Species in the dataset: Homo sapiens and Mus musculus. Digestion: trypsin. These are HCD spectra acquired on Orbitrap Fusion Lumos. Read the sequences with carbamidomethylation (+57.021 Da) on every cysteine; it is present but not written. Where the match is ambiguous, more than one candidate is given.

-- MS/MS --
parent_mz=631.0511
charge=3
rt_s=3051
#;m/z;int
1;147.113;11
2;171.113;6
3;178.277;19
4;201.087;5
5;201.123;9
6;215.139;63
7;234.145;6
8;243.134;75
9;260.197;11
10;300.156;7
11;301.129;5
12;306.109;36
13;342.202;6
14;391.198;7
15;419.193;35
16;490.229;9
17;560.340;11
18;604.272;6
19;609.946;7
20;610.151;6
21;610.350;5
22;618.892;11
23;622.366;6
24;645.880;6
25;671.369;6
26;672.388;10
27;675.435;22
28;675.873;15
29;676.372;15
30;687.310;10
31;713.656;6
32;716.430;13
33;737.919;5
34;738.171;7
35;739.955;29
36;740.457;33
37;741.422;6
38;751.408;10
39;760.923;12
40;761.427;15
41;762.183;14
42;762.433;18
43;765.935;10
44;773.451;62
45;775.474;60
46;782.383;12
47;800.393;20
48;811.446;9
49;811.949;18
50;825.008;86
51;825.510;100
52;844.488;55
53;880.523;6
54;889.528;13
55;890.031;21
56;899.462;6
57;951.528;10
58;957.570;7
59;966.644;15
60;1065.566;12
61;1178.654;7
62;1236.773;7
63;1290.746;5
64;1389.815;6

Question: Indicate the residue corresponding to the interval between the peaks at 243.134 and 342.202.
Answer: The spacing of 99.068 matches valine (V), whose residue mass is 99.068.

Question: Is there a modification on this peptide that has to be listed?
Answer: The answer is no.

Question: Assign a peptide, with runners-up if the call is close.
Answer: LEVAELNGVPRLLQVLK - 99%

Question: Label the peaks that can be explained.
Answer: {"147.113": "y1", "215.139": "a2", "243.134": "b2", "260.197": "y2", "300.156": "int(EVA)", "342.202": "b3", "618.892": "y11 2+", "675.435": "y12 2+", "739.955": "y13 2+", "740.457": "y13 2+ isotope", "775.474": "y14 2+", "825.008": "y15 2+", "825.510": "y15 2+ isotope", "880.523": "y16-H2O 2+", "889.528": "y16 2+", "890.031": "y16 2+ isotope", "966.644": "y8", "1178.654": "b11", "1236.773": "y11"}
Likely co-fragmented peptide: YHLADSLVTGITALNSIEGVYRK (4+), giving b2 301.129, y5 622.366, b6 687.310, y6 751.408, b7 800.393, b8 899.462, y8 951.528, y9 1065.566